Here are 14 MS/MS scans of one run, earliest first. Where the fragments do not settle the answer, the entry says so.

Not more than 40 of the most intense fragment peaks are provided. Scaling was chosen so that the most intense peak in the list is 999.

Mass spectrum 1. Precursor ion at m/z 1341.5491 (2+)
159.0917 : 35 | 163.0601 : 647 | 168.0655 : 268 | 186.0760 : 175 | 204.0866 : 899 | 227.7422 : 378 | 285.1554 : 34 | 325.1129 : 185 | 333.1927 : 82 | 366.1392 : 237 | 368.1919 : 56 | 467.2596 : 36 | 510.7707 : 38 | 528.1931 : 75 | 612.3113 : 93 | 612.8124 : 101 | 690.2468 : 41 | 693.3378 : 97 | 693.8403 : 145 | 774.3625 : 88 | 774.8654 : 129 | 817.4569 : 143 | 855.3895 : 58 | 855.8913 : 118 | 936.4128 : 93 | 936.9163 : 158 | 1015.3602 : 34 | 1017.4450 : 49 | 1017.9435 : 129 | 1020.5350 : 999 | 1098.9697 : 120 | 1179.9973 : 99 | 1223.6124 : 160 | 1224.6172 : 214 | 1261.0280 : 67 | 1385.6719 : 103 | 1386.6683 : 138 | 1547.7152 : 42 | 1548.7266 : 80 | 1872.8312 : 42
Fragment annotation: 159.0917: imm. W, 168.0655: HexNAc-2H2O oxonium, 186.0760: HexNAc-H2O oxonium, 204.0866: HexNAc oxonium, 285.1554: b3+, 333.1927: y2+, 366.1392: HexHexNAc oxonium, 368.1919: b4-H2O+, 467.2596: b5-H2O+, 510.7707: Y1++, 528.1931: Hex2HexNAc oxonium, 612.3113: Y2++, 612.8124: Y2++ 13C, 693.3378: Y3++, 693.8403: Y3++ 13C, 774.3625: Y4++, 774.8654: Y4++ 13C, 817.4569: Y0+, 855.3895: Y5++, 855.8913: Y5++ 13C, 1020.5350: Y1+, 1223.6124: Y2+, 1224.6172: Y2+ 13C, 1385.6719: Y3+, 1386.6683: Y3+ 13C, 1547.7152: Y4+
Likeliest peptide: VNATVWK plus an N-glycan near 1865 Da; its composition is open [probable, 90%]

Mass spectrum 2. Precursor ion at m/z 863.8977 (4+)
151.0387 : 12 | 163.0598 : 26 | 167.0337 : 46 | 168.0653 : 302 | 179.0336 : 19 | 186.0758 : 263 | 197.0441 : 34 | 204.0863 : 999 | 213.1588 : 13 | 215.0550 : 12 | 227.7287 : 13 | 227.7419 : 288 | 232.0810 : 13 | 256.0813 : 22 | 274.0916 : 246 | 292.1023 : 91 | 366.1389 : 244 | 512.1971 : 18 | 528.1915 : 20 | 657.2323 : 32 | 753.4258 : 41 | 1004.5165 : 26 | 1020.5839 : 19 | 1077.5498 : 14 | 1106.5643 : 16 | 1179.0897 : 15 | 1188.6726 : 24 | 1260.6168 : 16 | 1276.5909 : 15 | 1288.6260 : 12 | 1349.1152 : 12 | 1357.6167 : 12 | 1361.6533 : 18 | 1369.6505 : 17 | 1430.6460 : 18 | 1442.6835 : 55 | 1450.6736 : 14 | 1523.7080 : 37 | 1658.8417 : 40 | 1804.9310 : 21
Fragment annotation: 168.0653: HexNAc-2H2O oxonium, 186.0758: HexNAc-H2O oxonium, 204.0863: HexNAc oxonium, 366.1389: HexHexNAc oxonium, 512.1971: HexHexNAcFuc oxonium, 528.1915: Hex2HexNAc oxonium, 753.4258: y7+, 1004.5165: Y1++, 1020.5839: y10+, 1077.5498: Y1+Fuc++, 1179.0897: Y2+Fuc++, 1188.6726: y12+, 1349.1152: Y5++, 1658.8417: b18+, 1804.9310: Y0+
Likeliest peptide: GNLSSSAPAPAVPTALHSK with an N-glycan of about 1648 Da, composition not settled [probable, 90%]

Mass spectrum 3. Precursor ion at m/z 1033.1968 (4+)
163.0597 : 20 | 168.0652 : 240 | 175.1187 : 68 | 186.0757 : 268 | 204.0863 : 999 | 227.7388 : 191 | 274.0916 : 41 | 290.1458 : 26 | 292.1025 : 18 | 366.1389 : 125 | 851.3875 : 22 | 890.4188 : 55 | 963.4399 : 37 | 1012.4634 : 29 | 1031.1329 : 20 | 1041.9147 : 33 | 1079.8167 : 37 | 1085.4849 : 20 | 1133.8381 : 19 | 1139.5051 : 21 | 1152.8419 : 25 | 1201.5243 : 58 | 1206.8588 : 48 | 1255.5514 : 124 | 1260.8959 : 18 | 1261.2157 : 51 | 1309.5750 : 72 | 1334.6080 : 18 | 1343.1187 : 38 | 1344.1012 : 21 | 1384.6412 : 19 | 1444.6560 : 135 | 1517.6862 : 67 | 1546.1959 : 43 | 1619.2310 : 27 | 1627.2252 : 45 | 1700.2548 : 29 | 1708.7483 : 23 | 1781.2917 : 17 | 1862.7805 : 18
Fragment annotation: -
Likeliest peptide: not identified

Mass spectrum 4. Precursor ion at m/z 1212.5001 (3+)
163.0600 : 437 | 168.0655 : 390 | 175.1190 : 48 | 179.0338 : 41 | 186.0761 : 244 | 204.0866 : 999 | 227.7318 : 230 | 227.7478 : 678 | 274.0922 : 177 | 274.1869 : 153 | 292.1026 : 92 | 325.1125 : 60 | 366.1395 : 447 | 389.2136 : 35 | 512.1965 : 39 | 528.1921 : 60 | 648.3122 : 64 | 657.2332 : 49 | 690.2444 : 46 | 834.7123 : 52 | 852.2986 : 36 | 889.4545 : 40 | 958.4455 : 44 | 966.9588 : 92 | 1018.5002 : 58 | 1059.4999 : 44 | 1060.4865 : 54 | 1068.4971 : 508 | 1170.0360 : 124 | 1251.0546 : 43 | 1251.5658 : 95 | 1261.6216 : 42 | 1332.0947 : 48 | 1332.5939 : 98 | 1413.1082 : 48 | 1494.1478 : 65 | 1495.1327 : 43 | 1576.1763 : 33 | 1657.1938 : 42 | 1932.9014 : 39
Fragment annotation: 168.0655: HexNAc-2H2O oxonium, 175.1190: y1+, 186.0761: HexNAc-H2O oxonium, 204.0866: HexNAc oxonium, 274.1869: y2+, 366.1395: HexHexNAc oxonium, 389.2136: y3+, 528.1921: Hex2HexNAc oxonium, 648.3122: y5+, 889.4545: y7+, 966.9588: Y0++, 1018.5002: y8+, 1068.4971: Y1++, 1170.0360: Y2++, 1251.0546: Y3++, 1251.5658: Y3++ 13C, 1261.6216: y11+, 1332.0947: Y4++, 1332.5939: Y4++ 13C, 1413.1082: Y5++, 1932.9014: Y0+
Likeliest peptide: SPQSNGTSGVEQIC(cam)VDVR plus an N-glycan near 1703 Da; its composition is open [probable, 90%]

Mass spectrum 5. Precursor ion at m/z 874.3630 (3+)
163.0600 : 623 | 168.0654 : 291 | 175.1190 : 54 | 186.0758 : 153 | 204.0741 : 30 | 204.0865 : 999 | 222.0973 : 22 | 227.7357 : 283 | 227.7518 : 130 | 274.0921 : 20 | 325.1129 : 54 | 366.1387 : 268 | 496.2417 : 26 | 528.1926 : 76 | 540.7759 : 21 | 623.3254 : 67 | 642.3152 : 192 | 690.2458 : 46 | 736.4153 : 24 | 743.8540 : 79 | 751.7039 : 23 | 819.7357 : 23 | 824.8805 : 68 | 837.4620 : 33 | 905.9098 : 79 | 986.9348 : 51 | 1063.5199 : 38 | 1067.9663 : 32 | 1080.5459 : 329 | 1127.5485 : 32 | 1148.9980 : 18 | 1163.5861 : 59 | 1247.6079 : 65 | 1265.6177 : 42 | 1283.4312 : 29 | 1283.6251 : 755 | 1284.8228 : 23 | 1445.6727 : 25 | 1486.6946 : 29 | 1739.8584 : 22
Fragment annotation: 168.0654: HexNAc-2H2O oxonium, 175.1190: y1+, 186.0758: HexNAc-H2O oxonium, 204.0865: HexNAc oxonium, 366.1387: HexHexNAc oxonium, 496.2417: Y2+++, 528.1926: Hex2HexNAc oxonium, 540.7759: Y0++, 623.3254: y4+, 642.3152: Y1++, 736.4153: y5+, 743.8540: Y2++, 824.8805: Y3++, 837.4620: y6+, 905.9098: Y4++, 986.9348: Y5++, 1080.5459: Y0+, 1283.6251: Y1+, 1486.6946: Y2+
Likeliest peptide: N(HexNAc2Hex7)ETIWYVR [probable, 90%]
Theoretical neutral mass: 2620.0685 Da

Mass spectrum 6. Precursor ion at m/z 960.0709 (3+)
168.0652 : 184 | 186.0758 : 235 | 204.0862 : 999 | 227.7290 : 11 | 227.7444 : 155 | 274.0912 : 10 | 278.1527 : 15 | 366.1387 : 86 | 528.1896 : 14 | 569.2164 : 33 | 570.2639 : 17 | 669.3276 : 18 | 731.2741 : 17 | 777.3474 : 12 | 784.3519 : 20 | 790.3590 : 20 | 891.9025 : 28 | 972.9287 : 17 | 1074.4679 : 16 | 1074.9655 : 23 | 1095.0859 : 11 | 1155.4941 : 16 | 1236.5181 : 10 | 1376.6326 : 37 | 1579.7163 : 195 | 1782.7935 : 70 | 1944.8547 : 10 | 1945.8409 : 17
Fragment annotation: 168.0652: HexNAc-2H2O oxonium, 186.0758: HexNAc-H2O oxonium, 204.0862: HexNAc oxonium, 278.1527: y2+, 366.1387: HexHexNAc oxonium, 528.1896: Hex2HexNAc oxonium, 570.2639: y4+, 669.3276: y5+, 784.3519: y6+, 790.3590: b7-NH3+, 891.9025: Y2++, 972.9287: Y3++, 1376.6326: Y0+, 1579.7163: Y1+, 1782.7935: Y2+, 1944.8547: Y3+
Likeliest peptide: TN(HexNAc5Hex3)YTIDVYEMK [probable, 90%]
Theoretical neutral mass: 2877.1883 Da

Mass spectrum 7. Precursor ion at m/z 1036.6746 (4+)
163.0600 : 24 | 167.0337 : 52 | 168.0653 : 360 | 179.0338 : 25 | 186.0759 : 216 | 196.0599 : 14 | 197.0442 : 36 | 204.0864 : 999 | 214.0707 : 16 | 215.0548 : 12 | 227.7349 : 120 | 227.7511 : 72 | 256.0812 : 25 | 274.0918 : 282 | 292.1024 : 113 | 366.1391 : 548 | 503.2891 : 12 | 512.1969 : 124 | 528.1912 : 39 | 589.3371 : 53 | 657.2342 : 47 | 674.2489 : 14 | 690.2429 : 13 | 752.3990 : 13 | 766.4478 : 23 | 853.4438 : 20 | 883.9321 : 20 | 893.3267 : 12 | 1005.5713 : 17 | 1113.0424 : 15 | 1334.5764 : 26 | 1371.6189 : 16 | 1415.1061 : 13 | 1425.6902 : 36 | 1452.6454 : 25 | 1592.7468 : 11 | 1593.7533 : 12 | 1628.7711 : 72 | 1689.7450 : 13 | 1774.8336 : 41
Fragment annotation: 168.0653: HexNAc-2H2O oxonium, 186.0759: HexNAc-H2O oxonium, 204.0864: HexNAc oxonium, 274.0918: NeuAc-H2O oxonium, 292.1024: NeuAc oxonium, 366.1391: HexHexNAc oxonium, 512.1969: HexHexNAcFuc oxonium, 528.1912: Hex2HexNAc oxonium, 589.3371: y5+, 657.2342: HexHexNAcNeuAc oxonium, 752.3990: y6+, 853.4438: y7+, 1425.6902: Y0+, 1628.7711: Y1+, 1774.8336: Y1+Fuc+
Likeliest peptide: N(HexNAc5Hex6Fuc1NeuAc2)ESLETYPLTMK selected as M+2 [probable, 90%]
Theoretical neutral mass: 4140.6483 Da

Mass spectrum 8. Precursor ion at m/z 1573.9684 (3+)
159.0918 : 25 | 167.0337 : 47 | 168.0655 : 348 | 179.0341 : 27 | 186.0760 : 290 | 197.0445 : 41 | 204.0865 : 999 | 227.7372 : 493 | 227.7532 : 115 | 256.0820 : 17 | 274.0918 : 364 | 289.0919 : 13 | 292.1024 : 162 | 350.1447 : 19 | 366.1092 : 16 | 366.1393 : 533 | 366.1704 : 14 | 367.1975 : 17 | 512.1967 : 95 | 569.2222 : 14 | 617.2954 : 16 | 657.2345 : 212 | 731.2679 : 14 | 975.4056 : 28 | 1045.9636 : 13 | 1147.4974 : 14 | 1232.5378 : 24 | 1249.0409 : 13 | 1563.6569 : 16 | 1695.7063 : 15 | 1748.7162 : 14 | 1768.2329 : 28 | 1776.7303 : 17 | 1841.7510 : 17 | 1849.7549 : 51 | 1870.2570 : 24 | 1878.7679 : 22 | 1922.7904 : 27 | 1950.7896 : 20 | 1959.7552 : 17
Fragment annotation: 159.0918: imm. W, 168.0655: HexNAc-2H2O oxonium, 186.0760: HexNAc-H2O oxonium, 204.0865: HexNAc oxonium, 274.0918: NeuAc-H2O oxonium, 292.1024: NeuAc oxonium, 366.1393: HexHexNAc oxonium, 367.1975: y3+, 512.1967: HexHexNAcFuc oxonium, 617.2954: y5+, 657.2345: HexHexNAcNeuAc oxonium, 975.4056: y8+, 1045.9636: Y0++, 1147.4974: Y1++, 1232.5378: y11+, 1249.0409: Y2++, 1563.6569: y14+
Likeliest peptide: LDWLGN(HexNAc6Hex6Fuc1NeuAc1)C(cam)SGLNDESYGYK selected as M+1 [probable, 90%]
Theoretical neutral mass: 4717.8516 Da

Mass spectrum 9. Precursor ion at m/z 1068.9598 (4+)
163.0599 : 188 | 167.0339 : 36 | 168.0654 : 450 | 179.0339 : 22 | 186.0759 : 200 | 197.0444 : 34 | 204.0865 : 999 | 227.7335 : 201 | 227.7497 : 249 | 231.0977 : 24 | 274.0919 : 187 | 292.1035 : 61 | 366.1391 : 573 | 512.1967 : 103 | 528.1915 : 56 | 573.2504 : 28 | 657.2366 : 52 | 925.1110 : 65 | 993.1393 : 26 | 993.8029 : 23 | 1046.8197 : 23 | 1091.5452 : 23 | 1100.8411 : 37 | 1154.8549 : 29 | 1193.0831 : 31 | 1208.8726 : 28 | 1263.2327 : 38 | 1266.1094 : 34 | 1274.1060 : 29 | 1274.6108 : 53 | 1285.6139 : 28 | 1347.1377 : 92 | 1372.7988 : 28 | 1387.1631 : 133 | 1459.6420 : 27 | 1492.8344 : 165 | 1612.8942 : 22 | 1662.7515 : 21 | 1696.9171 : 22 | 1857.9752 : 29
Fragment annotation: -
Likeliest peptide: no peptide assigned

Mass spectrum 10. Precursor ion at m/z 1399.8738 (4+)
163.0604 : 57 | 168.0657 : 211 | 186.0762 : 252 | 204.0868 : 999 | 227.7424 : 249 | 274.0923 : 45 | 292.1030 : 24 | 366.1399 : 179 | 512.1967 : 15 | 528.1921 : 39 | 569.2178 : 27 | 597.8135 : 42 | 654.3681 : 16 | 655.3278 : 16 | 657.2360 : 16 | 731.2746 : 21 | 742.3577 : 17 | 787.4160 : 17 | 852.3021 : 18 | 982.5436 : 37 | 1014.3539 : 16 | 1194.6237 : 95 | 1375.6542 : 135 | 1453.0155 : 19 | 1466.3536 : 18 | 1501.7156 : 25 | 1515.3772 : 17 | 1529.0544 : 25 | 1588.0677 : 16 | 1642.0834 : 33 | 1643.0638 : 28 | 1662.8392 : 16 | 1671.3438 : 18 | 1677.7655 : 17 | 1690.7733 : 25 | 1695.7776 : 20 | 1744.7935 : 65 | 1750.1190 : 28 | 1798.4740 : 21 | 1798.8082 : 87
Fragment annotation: -
Likeliest peptide: unidentified

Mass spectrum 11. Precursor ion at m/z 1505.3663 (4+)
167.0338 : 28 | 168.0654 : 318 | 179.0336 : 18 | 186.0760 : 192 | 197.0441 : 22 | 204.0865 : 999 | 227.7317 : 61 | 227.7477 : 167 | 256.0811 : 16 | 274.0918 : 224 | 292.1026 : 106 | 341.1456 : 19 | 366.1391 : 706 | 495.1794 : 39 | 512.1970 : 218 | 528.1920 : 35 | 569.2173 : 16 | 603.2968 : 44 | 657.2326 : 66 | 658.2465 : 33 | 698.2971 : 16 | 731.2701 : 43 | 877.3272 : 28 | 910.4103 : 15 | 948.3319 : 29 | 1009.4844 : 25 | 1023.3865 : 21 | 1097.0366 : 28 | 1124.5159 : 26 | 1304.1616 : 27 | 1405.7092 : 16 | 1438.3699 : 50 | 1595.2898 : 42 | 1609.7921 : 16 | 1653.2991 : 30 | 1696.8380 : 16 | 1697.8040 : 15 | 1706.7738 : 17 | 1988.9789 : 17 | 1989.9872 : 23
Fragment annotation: -
Likeliest peptide: no peptide assigned

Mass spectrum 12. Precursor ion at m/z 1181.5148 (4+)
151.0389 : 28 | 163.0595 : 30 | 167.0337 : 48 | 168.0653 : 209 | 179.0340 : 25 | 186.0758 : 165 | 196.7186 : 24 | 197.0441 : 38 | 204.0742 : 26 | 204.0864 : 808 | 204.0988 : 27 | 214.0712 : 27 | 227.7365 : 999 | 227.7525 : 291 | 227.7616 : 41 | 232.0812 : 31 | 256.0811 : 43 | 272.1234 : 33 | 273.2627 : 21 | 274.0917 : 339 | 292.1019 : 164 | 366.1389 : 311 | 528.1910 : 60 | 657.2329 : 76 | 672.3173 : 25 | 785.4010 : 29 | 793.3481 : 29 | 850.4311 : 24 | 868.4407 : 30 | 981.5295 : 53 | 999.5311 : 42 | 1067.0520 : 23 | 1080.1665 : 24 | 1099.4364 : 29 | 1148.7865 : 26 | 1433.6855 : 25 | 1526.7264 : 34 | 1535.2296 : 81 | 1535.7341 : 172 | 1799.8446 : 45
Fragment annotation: -
Likeliest peptide: not identified

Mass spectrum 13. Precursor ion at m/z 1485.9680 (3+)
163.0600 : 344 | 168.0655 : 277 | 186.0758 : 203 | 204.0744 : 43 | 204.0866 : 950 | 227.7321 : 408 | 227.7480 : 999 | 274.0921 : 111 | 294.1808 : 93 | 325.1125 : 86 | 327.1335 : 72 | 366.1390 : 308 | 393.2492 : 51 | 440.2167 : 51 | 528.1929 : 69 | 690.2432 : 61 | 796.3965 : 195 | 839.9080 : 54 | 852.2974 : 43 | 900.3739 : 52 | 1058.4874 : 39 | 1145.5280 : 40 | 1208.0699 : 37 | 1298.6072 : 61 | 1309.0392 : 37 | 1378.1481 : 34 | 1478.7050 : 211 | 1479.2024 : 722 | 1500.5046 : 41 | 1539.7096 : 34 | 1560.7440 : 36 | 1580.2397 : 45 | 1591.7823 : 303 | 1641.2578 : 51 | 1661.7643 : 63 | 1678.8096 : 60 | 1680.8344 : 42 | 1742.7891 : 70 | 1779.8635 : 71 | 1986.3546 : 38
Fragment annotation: 168.0655: HexNAc-2H2O oxonium, 186.0758: HexNAc-H2O oxonium, 204.0866: HexNAc oxonium, 294.1808: y2+, 327.1335: b2+, 366.1390: HexHexNAc oxonium, 393.2492: y3+, 440.2167: b3+, 528.1929: Hex2HexNAc oxonium, 796.3965: y13++, 839.9080: y14++, 1058.4874: b9-NH3+, 1478.7050: Y1++, 1479.2024: Y1++ 13C, 1580.2397: Y2++, 1591.7823: y13+, 1678.8096: y14+, 1779.8635: y15+
Likeliest peptide: YYIYN(HexNAc2Hex8)GSLTSPPC(cam)TDTVEWIVFK [probable, 90%]
Theoretical neutral mass: 4454.8908 Da

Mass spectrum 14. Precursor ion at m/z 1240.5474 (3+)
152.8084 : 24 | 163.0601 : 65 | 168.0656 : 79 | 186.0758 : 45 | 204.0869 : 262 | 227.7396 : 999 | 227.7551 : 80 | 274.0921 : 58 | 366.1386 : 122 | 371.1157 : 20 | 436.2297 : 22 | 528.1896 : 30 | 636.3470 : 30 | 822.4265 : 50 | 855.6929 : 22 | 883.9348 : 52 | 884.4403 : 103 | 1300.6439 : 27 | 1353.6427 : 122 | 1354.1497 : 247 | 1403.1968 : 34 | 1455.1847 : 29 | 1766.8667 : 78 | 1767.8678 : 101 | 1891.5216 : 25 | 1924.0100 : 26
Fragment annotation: 168.0656: HexNAc-2H2O oxonium, 186.0758: HexNAc-H2O oxonium, 204.0869: HexNAc oxonium, 366.1386: HexHexNAc oxonium, 436.2297: y3+, 528.1896: Hex2HexNAc oxonium, 636.3470: y5+, 822.4265: y6+, 883.9348: y14++, 884.4403: y14++ 13C, 1353.6427: Y1++, 1354.1497: Y1++ 13C, 1455.1847: Y2++, 1766.8667: y14+, 1767.8678: y14+ 13C
Likeliest peptide: YN(HexNAc2Hex5)GSLTTPPC(cam)YQSVLWTVFNR [probable, 90%]
Theoretical neutral mass: 3718.6230 Da

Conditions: Protein digestion was performed with trypsin. Fragmentation | HCD.